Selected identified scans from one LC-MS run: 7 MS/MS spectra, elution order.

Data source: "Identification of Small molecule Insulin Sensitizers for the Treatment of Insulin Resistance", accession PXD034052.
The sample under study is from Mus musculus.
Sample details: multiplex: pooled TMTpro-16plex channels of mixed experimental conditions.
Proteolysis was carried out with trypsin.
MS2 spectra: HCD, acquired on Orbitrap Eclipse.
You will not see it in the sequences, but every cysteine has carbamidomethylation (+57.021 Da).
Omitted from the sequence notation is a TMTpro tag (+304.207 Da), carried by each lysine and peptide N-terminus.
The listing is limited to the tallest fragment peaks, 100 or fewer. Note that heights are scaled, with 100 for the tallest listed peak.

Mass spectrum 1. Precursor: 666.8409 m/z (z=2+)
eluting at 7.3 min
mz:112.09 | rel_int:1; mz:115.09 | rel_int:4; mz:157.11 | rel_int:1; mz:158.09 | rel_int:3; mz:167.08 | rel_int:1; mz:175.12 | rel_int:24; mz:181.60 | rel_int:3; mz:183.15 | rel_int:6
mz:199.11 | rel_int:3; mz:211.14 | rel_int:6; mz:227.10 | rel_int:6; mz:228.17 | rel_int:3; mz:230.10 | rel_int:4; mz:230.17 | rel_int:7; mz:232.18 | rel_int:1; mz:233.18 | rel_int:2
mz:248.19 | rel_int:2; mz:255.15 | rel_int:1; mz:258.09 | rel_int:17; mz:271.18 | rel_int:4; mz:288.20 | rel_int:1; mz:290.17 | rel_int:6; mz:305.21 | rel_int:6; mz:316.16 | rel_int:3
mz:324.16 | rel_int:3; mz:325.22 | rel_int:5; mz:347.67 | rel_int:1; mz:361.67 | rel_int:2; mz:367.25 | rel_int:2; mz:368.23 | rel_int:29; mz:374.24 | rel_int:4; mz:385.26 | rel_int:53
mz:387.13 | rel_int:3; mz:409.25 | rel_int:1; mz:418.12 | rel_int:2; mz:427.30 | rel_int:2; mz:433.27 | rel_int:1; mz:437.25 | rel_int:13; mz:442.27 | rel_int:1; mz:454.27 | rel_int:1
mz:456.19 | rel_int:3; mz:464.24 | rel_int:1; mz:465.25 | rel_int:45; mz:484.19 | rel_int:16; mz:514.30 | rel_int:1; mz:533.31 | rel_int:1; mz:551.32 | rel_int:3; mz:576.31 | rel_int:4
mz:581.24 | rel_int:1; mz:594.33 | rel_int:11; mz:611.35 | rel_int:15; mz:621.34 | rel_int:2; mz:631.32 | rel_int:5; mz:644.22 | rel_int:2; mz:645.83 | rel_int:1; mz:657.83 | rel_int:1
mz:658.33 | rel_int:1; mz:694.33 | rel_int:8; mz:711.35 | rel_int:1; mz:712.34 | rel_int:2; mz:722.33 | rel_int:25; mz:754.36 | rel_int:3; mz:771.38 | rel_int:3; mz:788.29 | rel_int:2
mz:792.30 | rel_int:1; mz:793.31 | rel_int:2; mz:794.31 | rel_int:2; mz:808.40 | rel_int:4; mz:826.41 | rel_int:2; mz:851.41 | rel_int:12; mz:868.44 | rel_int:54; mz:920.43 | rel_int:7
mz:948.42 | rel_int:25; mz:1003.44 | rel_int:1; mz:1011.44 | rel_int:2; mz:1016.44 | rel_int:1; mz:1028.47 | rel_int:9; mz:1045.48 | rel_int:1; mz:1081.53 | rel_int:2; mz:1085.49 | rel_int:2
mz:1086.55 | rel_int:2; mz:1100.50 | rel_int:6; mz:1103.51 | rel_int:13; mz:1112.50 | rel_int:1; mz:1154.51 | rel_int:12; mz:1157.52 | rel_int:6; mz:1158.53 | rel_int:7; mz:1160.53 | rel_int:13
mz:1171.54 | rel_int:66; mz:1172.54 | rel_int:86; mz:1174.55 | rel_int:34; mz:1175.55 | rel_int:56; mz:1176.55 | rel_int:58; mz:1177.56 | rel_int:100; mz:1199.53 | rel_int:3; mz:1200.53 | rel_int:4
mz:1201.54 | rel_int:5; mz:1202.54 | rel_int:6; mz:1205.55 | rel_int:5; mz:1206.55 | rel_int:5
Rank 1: CPCPEPLR
Chance of being right: 99%
Also possible: n/a
Elemental formula: C50[13C]7H94N14[15N]2O16S2; Theoretical neutral mass: 1331.6651 Da
Interpreted peaks: 175.12 [y1], 288.20 [y2], 385.26 [y3], 514.30 [y4], 611.35 [y5], 771.38 [y6], 868.44 [y7], 465.25 [b1], 722.33 [b3], 948.42 [b5], 1045.48 [b6], 157.11 [y1-H2O], 158.09 [y1-NH3], 271.18 [y2-NH3], 367.25 [y3-H2O], 368.23 [y3-NH3], 594.33 [y5-NH3], 754.36 [y6-NH3], 851.41 [y7-NH3], 437.25 [a1], 694.33 [a3], 920.43 [a5], 657.83 [p-H2O^2], 658.33 [p-NH3^2], 324.16 [int. PEP], 387.13 [int. CPE], 484.19 [int. PCPE], 581.24 [int. PCPEP], 112.09 [R-NH3 immonium], 305.21 [cleaved tag]

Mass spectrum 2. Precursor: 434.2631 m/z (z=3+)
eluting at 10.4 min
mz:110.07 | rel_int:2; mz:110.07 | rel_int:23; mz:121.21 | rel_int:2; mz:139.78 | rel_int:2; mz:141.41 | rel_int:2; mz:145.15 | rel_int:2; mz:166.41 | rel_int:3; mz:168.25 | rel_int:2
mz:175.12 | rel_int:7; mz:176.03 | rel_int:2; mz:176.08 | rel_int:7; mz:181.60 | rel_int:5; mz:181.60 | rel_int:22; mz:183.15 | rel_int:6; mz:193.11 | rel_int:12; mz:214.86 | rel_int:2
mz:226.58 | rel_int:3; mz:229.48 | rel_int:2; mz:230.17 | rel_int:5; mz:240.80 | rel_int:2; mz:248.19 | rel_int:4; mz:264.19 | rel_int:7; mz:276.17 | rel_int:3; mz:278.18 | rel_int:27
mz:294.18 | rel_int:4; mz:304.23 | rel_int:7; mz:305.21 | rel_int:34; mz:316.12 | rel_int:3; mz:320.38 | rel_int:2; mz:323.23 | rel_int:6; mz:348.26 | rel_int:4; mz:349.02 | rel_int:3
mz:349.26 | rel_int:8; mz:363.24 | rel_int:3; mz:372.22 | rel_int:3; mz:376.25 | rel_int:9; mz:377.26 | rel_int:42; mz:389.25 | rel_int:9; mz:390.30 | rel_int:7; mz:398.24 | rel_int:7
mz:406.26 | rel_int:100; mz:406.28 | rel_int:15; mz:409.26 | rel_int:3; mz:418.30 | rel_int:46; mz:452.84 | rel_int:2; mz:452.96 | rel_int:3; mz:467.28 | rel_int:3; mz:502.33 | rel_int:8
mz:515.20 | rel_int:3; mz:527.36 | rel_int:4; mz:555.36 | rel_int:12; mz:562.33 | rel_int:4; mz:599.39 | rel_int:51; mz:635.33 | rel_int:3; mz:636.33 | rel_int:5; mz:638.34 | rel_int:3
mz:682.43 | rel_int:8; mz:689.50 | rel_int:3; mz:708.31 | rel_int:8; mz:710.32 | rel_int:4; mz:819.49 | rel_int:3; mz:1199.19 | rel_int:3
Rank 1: LHM(+15.99)PLLTR
Chance of being right: 99%
Also possible: n/a
Elemental formula: C52[13C]7H102N14[15N]2O14S; Theoretical neutral mass: 1299.7658 Da
Interpreted peaks: 175.12 [y1], 276.17 [y2], 389.25 [y3], 502.33 [y4], 599.39 [y5], 418.30 [b1], 555.36 [b2], 278.18 [b2^2], 372.22 [y3-NH3], 682.43 [y6-CH4SO], 819.49 [y7-CH4SO], 390.30 [a1], 527.36 [a2], 110.07 [H immonium], 305.21 [cleaved tag]

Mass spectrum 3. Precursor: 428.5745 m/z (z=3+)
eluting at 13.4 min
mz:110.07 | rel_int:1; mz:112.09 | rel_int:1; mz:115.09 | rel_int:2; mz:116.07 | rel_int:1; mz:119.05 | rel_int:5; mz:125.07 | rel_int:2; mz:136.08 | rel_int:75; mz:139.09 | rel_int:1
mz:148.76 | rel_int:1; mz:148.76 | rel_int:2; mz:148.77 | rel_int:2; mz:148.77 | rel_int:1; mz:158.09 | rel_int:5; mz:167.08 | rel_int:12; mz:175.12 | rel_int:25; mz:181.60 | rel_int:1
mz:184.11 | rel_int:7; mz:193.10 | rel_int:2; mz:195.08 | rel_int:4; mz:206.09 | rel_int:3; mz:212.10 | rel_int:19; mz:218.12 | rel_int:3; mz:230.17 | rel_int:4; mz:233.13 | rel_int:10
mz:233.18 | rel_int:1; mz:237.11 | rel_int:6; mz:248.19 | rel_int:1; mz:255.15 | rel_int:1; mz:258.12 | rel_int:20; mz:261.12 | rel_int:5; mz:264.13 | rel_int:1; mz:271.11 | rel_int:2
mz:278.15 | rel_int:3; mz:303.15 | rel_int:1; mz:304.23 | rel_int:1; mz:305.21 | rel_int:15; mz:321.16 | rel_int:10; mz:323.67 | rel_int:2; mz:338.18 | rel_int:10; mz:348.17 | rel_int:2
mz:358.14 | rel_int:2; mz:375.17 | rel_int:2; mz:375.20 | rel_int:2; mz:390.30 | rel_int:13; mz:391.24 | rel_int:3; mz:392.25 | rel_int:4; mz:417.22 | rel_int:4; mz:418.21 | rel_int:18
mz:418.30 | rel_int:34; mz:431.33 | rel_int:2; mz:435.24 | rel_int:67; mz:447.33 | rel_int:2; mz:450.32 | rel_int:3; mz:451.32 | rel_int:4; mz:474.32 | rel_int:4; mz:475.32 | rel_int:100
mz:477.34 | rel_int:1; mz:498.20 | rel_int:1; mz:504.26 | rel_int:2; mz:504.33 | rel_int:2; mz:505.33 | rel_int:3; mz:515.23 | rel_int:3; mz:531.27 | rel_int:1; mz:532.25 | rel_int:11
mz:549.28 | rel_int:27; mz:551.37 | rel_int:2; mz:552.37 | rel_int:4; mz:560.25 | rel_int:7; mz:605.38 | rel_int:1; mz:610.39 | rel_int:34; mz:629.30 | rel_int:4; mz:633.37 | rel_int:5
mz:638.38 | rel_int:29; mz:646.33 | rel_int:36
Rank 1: LGYPNPYR
Chance of being right: 99%
Also possible: n/a
Elemental formula: C54[13C]7H91N13[15N]2O15; Theoretical neutral mass: 1282.6995 Da
Interpreted peaks: 175.12 [y1], 338.18 [y2], 435.24 [y3], 218.12 [y3^2], 549.28 [y4], 646.33 [y5], 323.67 [y5^2], 418.30 [b1], 475.32 [b2], 638.38 [b3], 158.09 [y1-NH3], 321.16 [y2-NH3], 417.22 [y3-H2O], 418.21 [y3-NH3], 531.27 [y4-H2O], 532.25 [y4-NH3], 629.30 [y5-NH3], 390.30 [a1], 447.33 [a2], 610.39 [a3], 184.11 [int. PN-CO], 212.10 [int. PN], 233.13 [int. YP-CO], 261.12 [int. YP], 375.17 [int. YPN], 112.09 [R-NH3 immonium], 136.08 [Y immonium], 305.21 [cleaved tag]

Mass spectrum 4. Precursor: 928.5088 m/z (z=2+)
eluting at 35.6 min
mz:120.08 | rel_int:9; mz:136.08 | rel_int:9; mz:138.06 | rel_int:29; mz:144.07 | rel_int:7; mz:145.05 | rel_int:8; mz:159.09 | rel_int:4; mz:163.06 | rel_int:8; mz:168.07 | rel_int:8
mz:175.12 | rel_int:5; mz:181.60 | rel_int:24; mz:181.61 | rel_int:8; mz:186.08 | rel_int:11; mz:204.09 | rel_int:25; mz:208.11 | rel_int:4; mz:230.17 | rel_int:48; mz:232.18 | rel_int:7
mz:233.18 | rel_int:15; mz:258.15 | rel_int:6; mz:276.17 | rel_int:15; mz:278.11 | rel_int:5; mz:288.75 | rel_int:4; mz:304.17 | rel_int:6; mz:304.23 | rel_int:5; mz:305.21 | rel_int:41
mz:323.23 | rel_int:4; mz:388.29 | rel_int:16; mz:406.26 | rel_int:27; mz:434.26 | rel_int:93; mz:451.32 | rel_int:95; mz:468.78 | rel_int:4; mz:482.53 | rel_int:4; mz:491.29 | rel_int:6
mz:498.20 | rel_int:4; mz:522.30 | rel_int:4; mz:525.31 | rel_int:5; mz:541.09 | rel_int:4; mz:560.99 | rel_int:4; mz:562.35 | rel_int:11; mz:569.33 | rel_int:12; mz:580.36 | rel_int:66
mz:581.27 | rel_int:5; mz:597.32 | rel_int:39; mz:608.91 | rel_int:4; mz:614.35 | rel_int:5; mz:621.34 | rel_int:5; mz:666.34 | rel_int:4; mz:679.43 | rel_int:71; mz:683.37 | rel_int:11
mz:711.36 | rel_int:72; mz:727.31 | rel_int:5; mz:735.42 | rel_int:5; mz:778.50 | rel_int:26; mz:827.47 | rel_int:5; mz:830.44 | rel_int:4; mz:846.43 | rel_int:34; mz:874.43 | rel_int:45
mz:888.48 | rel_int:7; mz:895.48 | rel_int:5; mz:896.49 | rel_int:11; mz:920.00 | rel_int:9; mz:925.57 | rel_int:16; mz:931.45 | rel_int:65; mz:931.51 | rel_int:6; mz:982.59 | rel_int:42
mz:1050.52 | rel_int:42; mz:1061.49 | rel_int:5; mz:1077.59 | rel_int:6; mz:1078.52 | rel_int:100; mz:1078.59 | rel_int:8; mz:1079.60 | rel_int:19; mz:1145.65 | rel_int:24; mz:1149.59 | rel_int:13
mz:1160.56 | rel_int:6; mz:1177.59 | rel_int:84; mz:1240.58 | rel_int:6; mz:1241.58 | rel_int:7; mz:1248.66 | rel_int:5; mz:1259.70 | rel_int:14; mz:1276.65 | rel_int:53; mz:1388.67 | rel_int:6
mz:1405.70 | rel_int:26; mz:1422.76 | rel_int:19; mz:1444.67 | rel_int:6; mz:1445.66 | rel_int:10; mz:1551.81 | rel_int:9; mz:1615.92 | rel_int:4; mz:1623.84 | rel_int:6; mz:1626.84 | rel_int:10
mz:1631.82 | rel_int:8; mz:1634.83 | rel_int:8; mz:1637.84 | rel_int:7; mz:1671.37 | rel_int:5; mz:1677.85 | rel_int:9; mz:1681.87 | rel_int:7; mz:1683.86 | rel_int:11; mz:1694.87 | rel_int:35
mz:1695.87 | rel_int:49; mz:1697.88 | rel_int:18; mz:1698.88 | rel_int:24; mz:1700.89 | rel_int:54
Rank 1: EYNYGFVVEK
Chance of being right: 99%
Also possible: n/a
Elemental formula: C75[13C]14H132N14[15N]4O24; Theoretical neutral mass: 1855.0013 Da
Interpreted peaks: 451.32 [y1], 580.36 [y2], 679.43 [y3], 778.50 [y4], 925.57 [y5], 982.59 [y6], 1145.65 [y7], 1259.70 [y8], 1422.76 [y9], 434.26 [b1], 597.32 [b2], 711.36 [b3], 874.43 [b4], 931.45 [b5], 1078.52 [b6], 1177.59 [b7], 1276.65 [b8], 1405.70 [b9], 562.35 [y2-H2O], 621.34 [y8-H2O^2], 1061.49 [b6-NH3], 1160.56 [b7-NH3], 1388.67 [b9-NH3], 406.26 [a1], 569.33 [a2], 683.37 [a3], 846.43 [a4], 1050.52 [a6], 1149.59 [a7], 1248.66 [a8], 920.00 [p-NH3^2], 278.11 [int. YN], 304.17 [int. GFV], 498.20 [int. YNYG], 120.08 [F immonium], 136.08 [Y immonium], 305.21 [cleaved tag]

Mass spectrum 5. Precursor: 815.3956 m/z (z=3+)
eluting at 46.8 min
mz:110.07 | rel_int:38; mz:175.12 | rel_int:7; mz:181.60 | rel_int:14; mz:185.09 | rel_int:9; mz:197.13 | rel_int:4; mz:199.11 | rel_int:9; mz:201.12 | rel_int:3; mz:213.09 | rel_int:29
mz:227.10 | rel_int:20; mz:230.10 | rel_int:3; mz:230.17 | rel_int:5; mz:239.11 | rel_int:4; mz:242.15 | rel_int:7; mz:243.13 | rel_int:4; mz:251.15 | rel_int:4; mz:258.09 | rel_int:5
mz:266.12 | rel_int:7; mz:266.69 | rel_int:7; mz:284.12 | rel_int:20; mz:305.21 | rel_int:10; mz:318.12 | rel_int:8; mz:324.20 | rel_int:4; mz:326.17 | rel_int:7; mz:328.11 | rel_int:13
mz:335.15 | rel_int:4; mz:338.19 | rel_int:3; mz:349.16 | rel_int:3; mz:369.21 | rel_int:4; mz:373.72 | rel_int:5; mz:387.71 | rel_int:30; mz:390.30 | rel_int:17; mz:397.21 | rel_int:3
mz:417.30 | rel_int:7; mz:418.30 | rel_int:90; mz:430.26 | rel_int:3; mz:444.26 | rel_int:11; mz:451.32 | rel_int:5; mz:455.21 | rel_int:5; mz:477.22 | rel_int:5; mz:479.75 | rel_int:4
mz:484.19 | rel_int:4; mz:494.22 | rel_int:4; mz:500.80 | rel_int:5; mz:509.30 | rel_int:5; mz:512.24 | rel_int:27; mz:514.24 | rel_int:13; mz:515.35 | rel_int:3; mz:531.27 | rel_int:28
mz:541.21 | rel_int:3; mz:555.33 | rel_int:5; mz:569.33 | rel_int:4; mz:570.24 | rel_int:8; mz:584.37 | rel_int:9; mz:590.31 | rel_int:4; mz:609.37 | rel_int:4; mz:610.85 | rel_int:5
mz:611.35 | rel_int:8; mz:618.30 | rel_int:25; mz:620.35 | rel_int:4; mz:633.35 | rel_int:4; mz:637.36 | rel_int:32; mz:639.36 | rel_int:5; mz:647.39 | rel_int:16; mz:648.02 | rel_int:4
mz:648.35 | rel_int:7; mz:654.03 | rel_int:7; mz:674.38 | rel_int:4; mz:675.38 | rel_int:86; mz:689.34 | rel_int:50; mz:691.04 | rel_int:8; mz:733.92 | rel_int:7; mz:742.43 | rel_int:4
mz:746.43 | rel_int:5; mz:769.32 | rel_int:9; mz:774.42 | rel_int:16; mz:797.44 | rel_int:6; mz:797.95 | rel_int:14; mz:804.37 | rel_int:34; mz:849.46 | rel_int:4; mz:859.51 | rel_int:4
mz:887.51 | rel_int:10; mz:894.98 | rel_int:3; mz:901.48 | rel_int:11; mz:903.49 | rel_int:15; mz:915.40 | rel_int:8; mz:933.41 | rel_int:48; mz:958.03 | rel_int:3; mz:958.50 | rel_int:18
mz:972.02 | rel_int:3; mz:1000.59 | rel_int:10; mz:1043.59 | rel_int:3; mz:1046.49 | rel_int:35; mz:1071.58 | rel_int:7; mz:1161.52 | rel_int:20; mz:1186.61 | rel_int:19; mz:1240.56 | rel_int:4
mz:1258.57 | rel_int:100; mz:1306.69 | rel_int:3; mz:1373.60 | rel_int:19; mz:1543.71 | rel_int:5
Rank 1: LPCPEGLDPDIEDASPVCR
Chance of being right: 99%
Also possible: n/a
Elemental formula: C97[13C]7H167N25[15N]2O36S2; Theoretical neutral mass: 2443.1684 Da
Interpreted peaks: 175.12 [y1], 335.15 [y2], 531.27 [y4], 618.30 [y5], 689.34 [y6], 804.37 [y7], 933.41 [y8], 1046.49 [y9], 1161.52 [y10], 1258.57 [y11], 1373.60 [y12], 1543.71 [y14], 418.30 [b1], 515.35 [b2], 675.38 [b3], 901.48 [b5], 958.50 [b6], 1071.58 [b7], 1186.61 [b8], 318.12 [y2-NH3], 514.24 [y4-NH3], 915.40 [y8-H2O], 1240.56 [y11-H2O], 390.30 [a1], 647.39 [a3], 1043.59 [a7], 185.09 [int. SP], 197.13 [int. PV], 199.11 [int. PE-CO], 213.09 [int. DP], 227.10 [int. PE], 230.10 [int. PC-CO], 243.13 [int. IE], 258.09 [int. PC], 284.12 [int. PEG], 326.17 [int. LDP], 328.11 [int. DPD], 397.21 [int. PEGL], 455.21 [int. PDIE], 484.19 [int. PCPE], 512.24 [int. PEGLD], 541.21 [int. PCPEG], 570.24 [int. PDIED], 305.21 [cleaved tag]

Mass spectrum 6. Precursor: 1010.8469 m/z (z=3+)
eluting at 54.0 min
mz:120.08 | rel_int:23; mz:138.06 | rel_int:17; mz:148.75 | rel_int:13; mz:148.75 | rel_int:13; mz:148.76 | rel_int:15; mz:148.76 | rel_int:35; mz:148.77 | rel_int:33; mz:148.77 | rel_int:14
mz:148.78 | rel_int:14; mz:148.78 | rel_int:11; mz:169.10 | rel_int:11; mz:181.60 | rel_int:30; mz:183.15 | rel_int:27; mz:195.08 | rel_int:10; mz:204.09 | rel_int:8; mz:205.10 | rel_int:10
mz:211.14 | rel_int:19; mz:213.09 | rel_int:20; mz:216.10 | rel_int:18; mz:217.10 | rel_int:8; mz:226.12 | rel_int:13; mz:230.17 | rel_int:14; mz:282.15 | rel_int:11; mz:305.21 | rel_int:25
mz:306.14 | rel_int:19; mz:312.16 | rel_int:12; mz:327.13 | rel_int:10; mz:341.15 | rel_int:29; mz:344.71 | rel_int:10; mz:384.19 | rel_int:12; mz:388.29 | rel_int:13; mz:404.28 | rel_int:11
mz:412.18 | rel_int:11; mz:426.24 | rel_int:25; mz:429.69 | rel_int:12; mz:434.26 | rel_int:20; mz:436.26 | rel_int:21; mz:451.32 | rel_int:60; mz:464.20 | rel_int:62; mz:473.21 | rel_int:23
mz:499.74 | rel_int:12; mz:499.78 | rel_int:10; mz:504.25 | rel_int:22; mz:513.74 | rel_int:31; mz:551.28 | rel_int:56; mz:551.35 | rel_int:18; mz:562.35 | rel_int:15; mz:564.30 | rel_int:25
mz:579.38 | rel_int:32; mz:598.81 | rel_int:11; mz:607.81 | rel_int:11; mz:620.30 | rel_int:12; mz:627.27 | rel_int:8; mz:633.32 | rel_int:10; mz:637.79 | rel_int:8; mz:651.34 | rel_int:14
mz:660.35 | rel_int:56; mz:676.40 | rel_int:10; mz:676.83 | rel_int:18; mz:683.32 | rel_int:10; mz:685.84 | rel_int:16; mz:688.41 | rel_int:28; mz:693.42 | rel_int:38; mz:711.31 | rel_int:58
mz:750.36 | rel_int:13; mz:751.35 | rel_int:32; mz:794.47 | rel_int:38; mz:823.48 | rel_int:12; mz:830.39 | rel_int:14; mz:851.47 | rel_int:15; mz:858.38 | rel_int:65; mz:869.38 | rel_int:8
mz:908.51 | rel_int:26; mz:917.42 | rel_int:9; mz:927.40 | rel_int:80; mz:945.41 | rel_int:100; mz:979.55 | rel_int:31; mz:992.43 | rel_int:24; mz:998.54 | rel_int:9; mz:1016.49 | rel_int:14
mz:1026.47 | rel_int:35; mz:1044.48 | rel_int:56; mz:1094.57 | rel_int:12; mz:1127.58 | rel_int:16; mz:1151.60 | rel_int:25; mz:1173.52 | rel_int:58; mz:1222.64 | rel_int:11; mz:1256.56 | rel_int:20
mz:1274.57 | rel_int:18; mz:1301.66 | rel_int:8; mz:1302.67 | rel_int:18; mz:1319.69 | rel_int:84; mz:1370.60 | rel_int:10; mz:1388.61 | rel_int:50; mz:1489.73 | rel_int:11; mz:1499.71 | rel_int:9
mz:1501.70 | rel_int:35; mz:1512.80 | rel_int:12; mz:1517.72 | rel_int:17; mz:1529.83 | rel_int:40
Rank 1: MDCFSVETNLPLPAGDANTNQK
Chance of being right: 99%
Also possible: n/a
Elemental formula: C117[13C]14H210N30[15N]4O43S2; Theoretical neutral mass: 3029.5084 Da
Interpreted peaks: 451.32 [y1], 579.38 [y2], 693.42 [y3], 794.47 [y4], 908.51 [y5], 979.55 [y6], 1094.57 [y7], 1151.60 [y8], 1222.64 [y9], 1319.69 [y10], 660.35 [y10^2], 1529.83 [y12], 436.26 [b1], 551.28 [b2], 711.31 [b3], 858.38 [b4], 945.41 [b5], 1044.48 [b6], 1173.52 [b7], 1274.57 [b8], 1388.61 [b9], 1501.70 [b10], 562.35 [y2-NH3], 676.40 [y3-NH3], 1302.67 [y10-NH3], 651.34 [y10-H2O^2], 1512.80 [y12-NH3], 927.40 [b5-H2O], 1026.47 [b6-H2O], 1256.56 [b8-H2O], 1370.60 [b9-H2O], 683.32 [a3], 830.39 [a4], 917.42 [a5], 1016.49 [a6], 169.10 [int. PA], 183.15 [int. LP-CO], 211.14 [int. LP], 216.10 [int. TN], 226.12 [int. PAG], 341.15 [int. PAGD], 412.18 [int. PAGDA], 120.08 [F immonium], 305.21 [cleaved tag]

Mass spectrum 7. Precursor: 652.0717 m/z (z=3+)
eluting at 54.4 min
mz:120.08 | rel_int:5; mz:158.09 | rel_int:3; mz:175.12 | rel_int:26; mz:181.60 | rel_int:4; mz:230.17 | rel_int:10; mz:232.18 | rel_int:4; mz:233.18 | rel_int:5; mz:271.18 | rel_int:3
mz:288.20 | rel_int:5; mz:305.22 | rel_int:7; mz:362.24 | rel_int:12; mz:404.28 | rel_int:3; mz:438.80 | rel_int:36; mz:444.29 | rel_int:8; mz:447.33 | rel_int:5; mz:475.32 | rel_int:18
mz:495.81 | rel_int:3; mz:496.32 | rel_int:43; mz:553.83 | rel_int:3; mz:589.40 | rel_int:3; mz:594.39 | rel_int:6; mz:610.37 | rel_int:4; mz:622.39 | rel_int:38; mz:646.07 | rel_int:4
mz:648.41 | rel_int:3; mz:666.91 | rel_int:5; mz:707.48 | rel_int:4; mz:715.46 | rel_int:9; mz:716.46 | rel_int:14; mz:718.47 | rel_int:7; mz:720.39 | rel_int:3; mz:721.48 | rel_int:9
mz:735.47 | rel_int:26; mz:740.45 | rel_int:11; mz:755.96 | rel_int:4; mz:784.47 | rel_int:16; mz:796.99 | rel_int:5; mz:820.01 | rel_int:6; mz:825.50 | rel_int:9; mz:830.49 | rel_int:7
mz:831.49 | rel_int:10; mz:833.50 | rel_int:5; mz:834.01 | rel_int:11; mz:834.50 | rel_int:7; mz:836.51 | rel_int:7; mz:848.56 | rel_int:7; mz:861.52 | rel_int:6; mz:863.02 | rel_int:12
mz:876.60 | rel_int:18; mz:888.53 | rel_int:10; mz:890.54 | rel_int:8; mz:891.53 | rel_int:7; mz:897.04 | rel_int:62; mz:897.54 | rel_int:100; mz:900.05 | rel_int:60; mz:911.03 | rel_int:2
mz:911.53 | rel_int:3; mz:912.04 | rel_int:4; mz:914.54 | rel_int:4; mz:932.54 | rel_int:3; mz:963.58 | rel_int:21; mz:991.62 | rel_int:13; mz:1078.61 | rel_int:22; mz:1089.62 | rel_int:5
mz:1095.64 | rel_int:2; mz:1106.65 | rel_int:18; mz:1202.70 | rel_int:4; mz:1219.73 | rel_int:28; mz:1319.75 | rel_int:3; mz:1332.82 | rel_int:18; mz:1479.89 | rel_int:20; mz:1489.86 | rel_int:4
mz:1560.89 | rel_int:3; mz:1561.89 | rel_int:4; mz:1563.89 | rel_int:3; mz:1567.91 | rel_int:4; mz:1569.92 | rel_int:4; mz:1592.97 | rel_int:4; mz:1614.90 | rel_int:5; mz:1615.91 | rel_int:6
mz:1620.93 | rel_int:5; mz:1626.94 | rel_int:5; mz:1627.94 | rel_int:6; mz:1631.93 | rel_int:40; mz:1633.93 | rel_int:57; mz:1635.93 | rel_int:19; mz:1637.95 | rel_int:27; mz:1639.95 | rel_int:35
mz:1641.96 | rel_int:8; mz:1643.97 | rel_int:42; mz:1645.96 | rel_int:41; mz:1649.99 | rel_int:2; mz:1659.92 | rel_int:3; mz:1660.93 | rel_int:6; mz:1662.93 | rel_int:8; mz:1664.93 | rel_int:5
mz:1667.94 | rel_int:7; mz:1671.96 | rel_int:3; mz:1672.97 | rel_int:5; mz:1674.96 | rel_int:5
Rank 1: GLFIIDDKGVLR
Chance of being right: 99%
Also possible: n/a
Elemental formula: C78[13C]14H154N18[15N]4O23; Theoretical neutral mass: 1953.1908 Da
Interpreted peaks: 175.12 [y1], 288.20 [y2], 444.29 [y4], 876.60 [y5], 438.80 [y5^2], 991.62 [y6], 496.32 [y6^2], 1106.65 [y7], 553.83 [y7^2], 1219.73 [y8], 610.37 [y8^2], 1332.82 [y9], 666.91 [y9^2], 1479.89 [y10], 740.45 [y10^2], 1592.97 [y11], 796.99 [y11^2], 362.24 [b1], 475.32 [b2], 622.39 [b3], 735.47 [b4], 848.56 [b5], 963.58 [b6], 1078.61 [b7], 755.96 [b8^2], 784.47 [b9^2], 834.01 [b10^2], 890.54 [b11^2], 158.09 [y1-NH3], 271.18 [y2-NH3], 1089.62 [y7-NH3], 1202.70 [y8-NH3], 1649.99 [b10-NH3], 825.50 [b10-NH3^2], 447.33 [a2], 594.39 [a3], 707.48 [a4], 646.07 [p-H2O^3], 589.40 [int. KGV], 720.39 [int. DDKG], 120.08 [F immonium], 305.22 [cleaved tag]